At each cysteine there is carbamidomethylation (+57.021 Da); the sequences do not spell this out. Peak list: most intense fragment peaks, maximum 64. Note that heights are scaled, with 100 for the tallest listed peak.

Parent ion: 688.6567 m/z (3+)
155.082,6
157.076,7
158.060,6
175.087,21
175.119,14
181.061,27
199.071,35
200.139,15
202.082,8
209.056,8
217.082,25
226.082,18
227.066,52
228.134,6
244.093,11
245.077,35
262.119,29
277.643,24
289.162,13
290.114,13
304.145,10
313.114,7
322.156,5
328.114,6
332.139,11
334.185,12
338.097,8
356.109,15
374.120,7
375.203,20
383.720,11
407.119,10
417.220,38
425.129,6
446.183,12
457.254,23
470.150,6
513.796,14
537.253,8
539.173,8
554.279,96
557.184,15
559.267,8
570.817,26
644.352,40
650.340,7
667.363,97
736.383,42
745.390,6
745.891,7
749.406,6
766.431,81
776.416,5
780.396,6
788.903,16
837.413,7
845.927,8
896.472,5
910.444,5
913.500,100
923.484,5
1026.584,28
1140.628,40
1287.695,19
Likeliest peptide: EDENSW(+15.99)FNLFVIHQNR 90%
PTMs: oxidation on W6 | Formula: C92H130N26O29 | Monoisotopic mass: 2062.9497 Da | Error: -0.7 ppm | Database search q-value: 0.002 | Protein: Double-strand break repair protein MRE11 (MRE11, P49959) | Location: 205-220 | Organism: Homo sapiens | Observed mass: 2062.948 Da | Order not shown by the fragments: E1-D2
Assignments: [(175.119, "y1"), (200.139, "internal-NL-CO"), (202.082, "internal-NS"), (217.082, "a2"), (226.082, "internal-EN-H2O"), (227.066, "b2-H2O"), (228.134, "internal-NL"), (244.093, "internal-EN"), (245.077, "b2"), (262.119, "internal-FN"), (277.643, "y4++"), (289.162, "y2"), (290.114, "internal-SW(+15.99)"), (334.185, "y5++"), (356.109, "b3-H2O"), (374.120, "b3"), (375.203, "y6-NH3++"), (383.720, "y6++"), (417.220, "y3"), (457.254, "y7++"), (470.150, "b4-H2O"), (513.796, "y8++"), (537.253, "y4-NH3"), (554.279, "y4"), (557.184, "b5-H2O"), (570.817, "y9++"), (644.352, "y10++"), (650.340, "y5-NH3"), (667.363, "y5"), (745.390, "y11++"), (745.891, "y11++ M+1"), (749.406, "y6-NH3"), (766.431, "y6"), (780.396, "y12-NH3++"), (788.903, "y12++"), (837.413, "y13-NH3++"), (845.927, "y13++"), (896.472, "y7-NH3"), (910.444, "y14++"), (913.500, "y7"), (1026.584, "y8"), (1140.628, "y9"), (1287.695, "y10")]

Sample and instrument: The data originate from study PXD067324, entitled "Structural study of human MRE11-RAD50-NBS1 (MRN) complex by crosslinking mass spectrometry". Organism: Homo sapiens. The sample: material: purified recombinant MRN complex with ATM and DNA; strain: Expi293F (expression host); treatment: BS3 crosslinking with 80 bp dsDNA, ATP and ATM; extract: in-gel trypsin digest. Cleaved with trypsin. Data were collected on Orbitrap Exploris 480. Charge deconvolution was applied to those fragments whose charge was readable.